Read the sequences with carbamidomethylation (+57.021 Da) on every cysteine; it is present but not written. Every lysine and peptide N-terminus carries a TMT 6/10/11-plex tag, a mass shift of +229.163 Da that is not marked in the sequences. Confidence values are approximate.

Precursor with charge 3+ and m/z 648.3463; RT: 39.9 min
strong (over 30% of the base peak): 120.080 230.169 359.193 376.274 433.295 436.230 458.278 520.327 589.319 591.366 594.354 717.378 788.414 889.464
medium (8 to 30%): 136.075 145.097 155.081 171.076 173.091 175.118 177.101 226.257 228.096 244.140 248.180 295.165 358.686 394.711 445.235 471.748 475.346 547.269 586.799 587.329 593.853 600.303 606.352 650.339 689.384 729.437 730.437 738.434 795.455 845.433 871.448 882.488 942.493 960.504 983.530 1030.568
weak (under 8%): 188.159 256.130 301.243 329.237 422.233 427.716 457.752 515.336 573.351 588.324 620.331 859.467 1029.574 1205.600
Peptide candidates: {"EVMQATATSGFASGK": "98%"}
Formula: C78[13C]8H141N19[15N]2O27S | Monoisotopic mass: 1942.0236 Da | Share of listed intensity explained: 61% | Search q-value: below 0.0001 | Source protein: Isoform 4 of WW domain-containing adapter protein with coiled-coil (WAC, Q9BTA9-5) | Protein positions: 190-204 | Organism: Homo sapiens | Order taken from the database: E1-V2
Ion assignments:
imm(F)	120.080
int(AT-CO)	145.097
int(AT-H2O)	155.081
int(AT)	173.091
intact tag	230.169
y1	376.274
y2	433.295
b2	458.278
y3	520.327
y4-H2O	573.351
b3	589.319
y4	591.366
a4	689.384
b4	717.378
y5	738.434
b5	788.414
y6	795.455
b6-H2O	871.448
y7	882.488
b6	889.464
b7-H2O	942.493
b7	960.504
y8	983.530
b10	1205.600

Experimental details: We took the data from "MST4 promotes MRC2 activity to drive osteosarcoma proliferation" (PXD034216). The sample comes from Homo sapiens. The sample: strain: SaOS-2; material: osteosarcoma cells; tmt mix: MST4 overexpression and empty vector control, three replicates each. enzyme=trypsin. Spectra from Orbitrap Fusion, fragmentation method HCD.